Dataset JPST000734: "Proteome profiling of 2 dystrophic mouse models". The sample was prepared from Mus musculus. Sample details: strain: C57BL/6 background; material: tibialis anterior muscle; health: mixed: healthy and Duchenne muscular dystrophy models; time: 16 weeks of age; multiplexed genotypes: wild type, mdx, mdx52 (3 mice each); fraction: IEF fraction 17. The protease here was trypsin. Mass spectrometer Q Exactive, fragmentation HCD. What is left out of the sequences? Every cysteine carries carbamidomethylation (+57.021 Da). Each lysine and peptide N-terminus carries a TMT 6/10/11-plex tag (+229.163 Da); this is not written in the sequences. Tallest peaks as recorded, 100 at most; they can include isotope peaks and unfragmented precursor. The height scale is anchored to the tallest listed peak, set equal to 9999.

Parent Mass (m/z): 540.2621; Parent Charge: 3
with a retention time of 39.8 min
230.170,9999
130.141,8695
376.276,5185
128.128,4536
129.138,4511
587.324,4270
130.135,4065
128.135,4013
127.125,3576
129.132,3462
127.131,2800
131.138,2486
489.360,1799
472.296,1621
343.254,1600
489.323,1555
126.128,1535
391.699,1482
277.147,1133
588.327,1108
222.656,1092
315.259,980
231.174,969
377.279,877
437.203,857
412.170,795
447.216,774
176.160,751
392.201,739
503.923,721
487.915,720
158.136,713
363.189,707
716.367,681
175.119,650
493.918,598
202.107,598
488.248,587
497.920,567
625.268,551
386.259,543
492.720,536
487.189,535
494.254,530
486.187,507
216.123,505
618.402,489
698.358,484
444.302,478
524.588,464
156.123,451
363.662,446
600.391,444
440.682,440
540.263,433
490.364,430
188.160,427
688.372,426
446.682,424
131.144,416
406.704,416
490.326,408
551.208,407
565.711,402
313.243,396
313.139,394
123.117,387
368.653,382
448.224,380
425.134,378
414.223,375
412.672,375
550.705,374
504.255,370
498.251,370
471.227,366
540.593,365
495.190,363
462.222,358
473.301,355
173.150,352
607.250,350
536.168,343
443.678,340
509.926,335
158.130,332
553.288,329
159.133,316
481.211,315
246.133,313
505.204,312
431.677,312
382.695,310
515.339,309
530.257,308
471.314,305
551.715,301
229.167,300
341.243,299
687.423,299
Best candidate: LEDECSELK with a calcium ion in place of two protons (+37.947 Da) (unlocalised)
Estimated confidence: very likely, 90%
Assignments: y1 (376.276); y2 (489.360); b1 (343.254); b2 (472.296); b3 (587.324); b4 (716.367); y4-18^2+ (363.189); b4-18 (698.358); a1 (315.259); a2 (444.302); a4 (688.372); parent^3+ (540.263); cleaved tag (230.170); reporter ion (126.128); reporter ion (127.125); reporter ion (127.131); reporter ion (128.128); reporter ion (128.135); reporter ion (129.132); reporter ion (129.138); reporter ion (130.135); reporter ion (130.141); reporter ion (131.138); reporter ion (131.144); cleaved tag M+1 (231.174); y1 M+1 (377.279); b2 M+1 (473.301); y2 M+1 (490.364); parent^3+ M+1 (540.593); b3 M+1 (588.327)